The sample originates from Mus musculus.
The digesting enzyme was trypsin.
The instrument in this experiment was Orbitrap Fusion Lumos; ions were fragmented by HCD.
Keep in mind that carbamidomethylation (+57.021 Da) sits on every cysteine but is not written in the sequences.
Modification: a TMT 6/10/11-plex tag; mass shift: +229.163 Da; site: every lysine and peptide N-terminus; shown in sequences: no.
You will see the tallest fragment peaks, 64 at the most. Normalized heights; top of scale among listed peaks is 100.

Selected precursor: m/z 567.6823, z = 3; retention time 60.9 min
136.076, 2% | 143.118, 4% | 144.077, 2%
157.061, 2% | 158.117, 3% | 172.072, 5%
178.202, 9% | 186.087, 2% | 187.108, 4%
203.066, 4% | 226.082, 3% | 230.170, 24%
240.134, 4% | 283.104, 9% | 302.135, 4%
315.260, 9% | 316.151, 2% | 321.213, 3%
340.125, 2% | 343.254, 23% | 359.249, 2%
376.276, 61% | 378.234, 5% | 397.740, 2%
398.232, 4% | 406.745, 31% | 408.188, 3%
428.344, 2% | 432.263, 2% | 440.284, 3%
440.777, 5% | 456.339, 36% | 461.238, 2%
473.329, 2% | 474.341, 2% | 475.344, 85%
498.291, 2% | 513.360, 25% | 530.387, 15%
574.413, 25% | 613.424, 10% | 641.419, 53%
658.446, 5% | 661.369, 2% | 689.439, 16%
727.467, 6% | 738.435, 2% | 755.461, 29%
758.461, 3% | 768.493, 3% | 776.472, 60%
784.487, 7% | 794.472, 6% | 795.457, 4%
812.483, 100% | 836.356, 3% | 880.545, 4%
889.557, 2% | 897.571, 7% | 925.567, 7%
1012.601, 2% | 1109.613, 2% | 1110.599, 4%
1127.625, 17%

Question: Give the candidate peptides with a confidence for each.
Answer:
  ILGQNGISDVVK | 99%

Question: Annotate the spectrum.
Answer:
812.48,b6
475.34,y2
376.28,y1
776.47,y5
641.42,b4
456.34,b2
755.46,b5
574.41,y3
513.36,b3
230.17,cleaved tag
343.25,b1
1127.63,b9
689.44,y4
613.42,a4
315.26,a1
784.49,a6
897.57,a7
925.57,b7
727.47,a5
794.47,b6-H2O
172.07,internal NG
795.46,b6-NH3
203.07,internal SD
1110.60,b9-NH3
302.14,internal SDV
758.46,y5-H2O
428.34,a2
144.08,internal NG-CO
1109.61,b9-H2O
1012.60,b8
316.15,internal ISD
738.44,b5-NH3
359.25,y1-NH3
186.09,internal GQ
889.56,y6

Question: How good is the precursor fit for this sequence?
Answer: The computed m/z is 567.6819; the error is therefore +0.7 ppm.

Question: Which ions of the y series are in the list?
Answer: y1, y2, y3, y4, y5 and y6.